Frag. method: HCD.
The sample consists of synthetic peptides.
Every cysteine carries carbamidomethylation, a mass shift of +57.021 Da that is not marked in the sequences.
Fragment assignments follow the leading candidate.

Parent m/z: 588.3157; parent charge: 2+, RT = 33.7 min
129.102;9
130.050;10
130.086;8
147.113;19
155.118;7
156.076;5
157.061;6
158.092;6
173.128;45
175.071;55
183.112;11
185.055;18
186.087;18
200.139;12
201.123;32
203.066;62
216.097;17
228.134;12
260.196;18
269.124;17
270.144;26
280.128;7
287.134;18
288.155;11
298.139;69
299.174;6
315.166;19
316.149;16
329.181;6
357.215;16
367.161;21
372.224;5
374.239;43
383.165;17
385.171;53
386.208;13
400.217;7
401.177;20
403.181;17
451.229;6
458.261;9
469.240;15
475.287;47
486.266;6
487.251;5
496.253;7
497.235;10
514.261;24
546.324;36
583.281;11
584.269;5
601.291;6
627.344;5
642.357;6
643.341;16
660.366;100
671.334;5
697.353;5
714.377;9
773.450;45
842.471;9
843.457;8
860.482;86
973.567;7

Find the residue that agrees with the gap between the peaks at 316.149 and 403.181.
The interval measures 87.032 and matches serine (S), residue mass 87.032.

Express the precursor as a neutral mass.
1174.617 Da = 2 × (m/z − 1.00728).

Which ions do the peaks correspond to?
{"147.113": "y1 +K", "260.196": "y2 +I", "374.239": "y3 +N", "475.287": "y4 +T", "546.324": "y5 +A", "660.366": "y6 +N", "773.450": "y7 +I", "860.482": "y8 +S", "973.567": "y9 +L", "203.066": "b2 +DS", "316.149": "b3 +L", "403.181": "b4 +S", "129.102": "y1-H2O", "130.086": "y1-NH3", "357.215": "y3-NH3", "458.261": "y4-NH3", "642.357": "y6-H2O", "643.341": "y6-NH3", "842.471": "y8-H2O", "843.457": "y8-NH3", "185.055": "b2-H2O", "298.139": "b3-H2O", "385.171": "b4-H2O", "175.071": "a2", "288.155": "a3", "158.092": "int NA-CO", "173.128": "int SL-CO", "183.112": "int SL-H2O", "186.087": "int NA", "200.139": "int IN-CO", "201.123": "int SL", "216.097": "int TN", "228.134": "int IN", "269.124": "int NAT-H2O", "287.134": "int NAT", "315.166": "int SIN", "329.181": "int TNI", "400.217": "int INAT", "401.177": "int NATN"}

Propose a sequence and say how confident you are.
DSLSINATNIK
Confidence in the match: near certain, 99%

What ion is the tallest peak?
m/z: 660.366 | Ion: y6 | Description: the last 6 residues (NATNIK), charge 1+

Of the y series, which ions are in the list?
y1, y2, y3, y4, y5, y6, y7, y8 and y9.